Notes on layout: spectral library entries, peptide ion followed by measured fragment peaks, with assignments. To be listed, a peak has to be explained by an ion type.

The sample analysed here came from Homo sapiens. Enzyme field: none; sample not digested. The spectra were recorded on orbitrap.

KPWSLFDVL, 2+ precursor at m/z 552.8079
120.0808:100 immonium F
132.1019:45 y1
159.0915:11 immonium W
226.1550:11 b2
231.1704:9 y2
371.1713:21 int PWS
412.2342:10 b3
594.3394:9 b5-H2O
612.3491:44 b5
746.3500:14 int PWSLFD
759.4185:12 b6
856.4344:20 b7-H2O
874.4451:91 b7
Assignment confidence: 99%

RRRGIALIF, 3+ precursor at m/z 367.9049
120.0808:51 immonium F
166.0862:25 y1
320.2112:4 b5²⁺
403.2666:3 b7-H2O²⁺
682.4574:40 a6
693.4259:16 b6-NH3
710.4542:55 b6
795.5428:100 a7
806.5095:17 b7-NH3
823.5408:46 b7
919.5940:4 b8-NH3
Assignment confidence: 99%